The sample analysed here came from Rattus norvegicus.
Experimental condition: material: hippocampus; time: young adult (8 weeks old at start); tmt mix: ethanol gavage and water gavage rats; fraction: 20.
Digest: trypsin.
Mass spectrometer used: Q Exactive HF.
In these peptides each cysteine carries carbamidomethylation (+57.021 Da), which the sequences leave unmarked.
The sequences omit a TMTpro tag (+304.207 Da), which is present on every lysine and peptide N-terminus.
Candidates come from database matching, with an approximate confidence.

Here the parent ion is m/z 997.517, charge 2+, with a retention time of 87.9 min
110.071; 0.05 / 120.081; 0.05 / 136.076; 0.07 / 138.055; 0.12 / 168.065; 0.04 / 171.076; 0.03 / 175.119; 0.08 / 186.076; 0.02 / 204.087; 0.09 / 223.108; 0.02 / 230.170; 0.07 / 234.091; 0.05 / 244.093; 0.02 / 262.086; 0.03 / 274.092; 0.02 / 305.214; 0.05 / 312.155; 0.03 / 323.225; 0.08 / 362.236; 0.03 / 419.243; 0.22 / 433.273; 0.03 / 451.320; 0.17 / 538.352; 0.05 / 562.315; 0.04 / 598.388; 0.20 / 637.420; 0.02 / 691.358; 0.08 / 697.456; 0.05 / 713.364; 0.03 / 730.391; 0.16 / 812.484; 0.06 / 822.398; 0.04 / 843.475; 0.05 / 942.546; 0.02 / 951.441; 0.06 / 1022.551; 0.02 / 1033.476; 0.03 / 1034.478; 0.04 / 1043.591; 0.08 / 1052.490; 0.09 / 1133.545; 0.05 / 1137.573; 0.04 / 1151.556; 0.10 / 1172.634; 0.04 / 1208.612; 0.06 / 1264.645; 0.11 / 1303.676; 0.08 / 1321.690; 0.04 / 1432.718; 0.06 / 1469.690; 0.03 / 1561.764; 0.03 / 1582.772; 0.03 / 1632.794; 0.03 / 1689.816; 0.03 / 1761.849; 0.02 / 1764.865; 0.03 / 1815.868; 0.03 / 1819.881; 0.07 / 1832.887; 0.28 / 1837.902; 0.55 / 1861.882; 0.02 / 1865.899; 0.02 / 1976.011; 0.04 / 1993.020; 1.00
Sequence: GAEEMETVIPVDIMR (prob. 0.99)
Mods: only the fixed ones | Formula: C79[13C]7H145N19[15N]2O28S2 | Calculated monoisotopic mass: 1993.0185 Da | Backbone bonds with an ion: 11 of 14 | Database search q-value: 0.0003 | Source protein: Parkinson disease protein 7 homolog (Park7, O88767) | Protein positions: 13-27 | Measured neutral mass: 1993.019 Da | Residues the ladder does not order: P10-D12, I13-M14
Fragment annotation:
110.071; 0.05 (unassigned) / 120.081; 0.05 (unassigned) / 136.076; 0.07 (unassigned) / 138.055; 0.12 (unassigned) / 168.065; 0.04 (unassigned) / 171.076; 0.03 (unassigned) / 175.119; 0.08 (y(1)) / 186.076; 0.02 (unassigned) / 204.087; 0.09 (unassigned) / 223.108; 0.02 (unassigned) / 230.170; 0.07 (unassigned) / 234.091; 0.05 (unassigned) / 244.093; 0.02 (unassigned) / 262.086; 0.03 (unassigned) / 274.092; 0.02 (unassigned) / 305.214; 0.05 (cleaved tag) / 312.155; 0.03 (internal PVD) / 323.225; 0.08 (unassigned) / 362.236; 0.03 (b(1)) / 419.243; 0.22 (y(3)) / 433.273; 0.03 (b(2)) / 451.320; 0.17 (unassigned) / 538.352; 0.05 (unassigned) / 562.315; 0.04 (b(3)) / 598.388; 0.20 (unassigned) / 637.420; 0.02 (unassigned) / 691.358; 0.08 (b(4)) / 697.456; 0.05 (unassigned) / 713.364; 0.03 (y(6)-NH3) / 730.391; 0.16 (y(6)) / 812.484; 0.06 (unassigned) / 822.398; 0.04 (b(5)) / 843.475; 0.05 (y(7)) / 942.546; 0.02 (y(8)) / 951.441; 0.06 (b(6)) / 1022.551; 0.02 (unassigned) / 1033.476; 0.03 (unassigned) / 1034.478; 0.04 (b(7)-H2O) / 1043.591; 0.08 (y(9)) / 1052.490; 0.09 (b(7)) / 1133.545; 0.05 (b(8)-H2O) / 1137.573; 0.04 (unassigned) / 1151.556; 0.10 (b(8)) / 1172.634; 0.04 (y(10)) / 1208.612; 0.06 (unassigned) / 1264.645; 0.11 (b(9)) / 1303.676; 0.08 (y(11)) / 1321.690; 0.04 (unassigned) / 1432.718; 0.06 (y(12)) / 1469.690; 0.03 (unassigned) / 1561.764; 0.03 (y(13)) / 1582.772; 0.03 (unassigned) / 1632.794; 0.03 (y(14)) / 1689.816; 0.03 (unassigned) / 1761.849; 0.02 (unassigned) / 1764.865; 0.03 (unassigned) / 1815.868; 0.03 (unassigned) / 1819.881; 0.07 (unassigned) / 1832.887; 0.28 (unassigned) / 1837.902; 0.55 (unassigned) / 1861.882; 0.02 (unassigned) / 1865.899; 0.02 (unassigned) / 1976.011; 0.04 (unassigned) / 1993.020; 1.00 (unassigned)